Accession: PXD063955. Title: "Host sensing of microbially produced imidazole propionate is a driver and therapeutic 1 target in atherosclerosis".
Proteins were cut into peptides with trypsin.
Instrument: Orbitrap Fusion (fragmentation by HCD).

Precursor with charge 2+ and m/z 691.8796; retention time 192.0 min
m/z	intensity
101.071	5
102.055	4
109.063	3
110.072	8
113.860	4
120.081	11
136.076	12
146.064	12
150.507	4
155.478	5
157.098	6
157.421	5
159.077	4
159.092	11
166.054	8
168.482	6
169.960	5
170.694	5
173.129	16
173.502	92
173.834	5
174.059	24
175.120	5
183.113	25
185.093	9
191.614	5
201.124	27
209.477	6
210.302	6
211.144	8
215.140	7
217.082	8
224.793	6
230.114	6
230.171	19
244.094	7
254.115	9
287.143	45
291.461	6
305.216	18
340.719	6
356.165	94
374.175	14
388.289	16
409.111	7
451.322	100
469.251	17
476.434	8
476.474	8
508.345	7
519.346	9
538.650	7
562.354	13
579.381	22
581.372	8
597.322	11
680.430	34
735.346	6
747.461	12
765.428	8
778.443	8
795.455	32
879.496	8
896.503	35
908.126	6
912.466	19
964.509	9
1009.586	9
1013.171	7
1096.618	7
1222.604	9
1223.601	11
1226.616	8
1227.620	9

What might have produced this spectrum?
[Acetyl]-MISLTDTQK[TMTpro], 99%

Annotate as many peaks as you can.
101.07,Q immonium
146.06,a1
173.13,int(IS-CO)
174.06,b1
183.11,int(IS-H2O)
201.12,int(IS)
215.14,int(LT)
217.08,int(TD)
230.11,int(TQ)
287.14,b2
305.22,whole tag
356.17,b3-H2O
374.18,b3
451.32,y1
469.25,b4-H2O
562.35,y2-NH3
579.38,y2
680.43,y3
795.46,y4
896.50,y5
1009.59,y6
1096.62,y7

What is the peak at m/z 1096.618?
The annotation at m/z 1096.618 is y7, which stands for the last 7 residues (SLTDTQK), charge 1+.

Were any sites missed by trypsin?
Missed cleavages: none.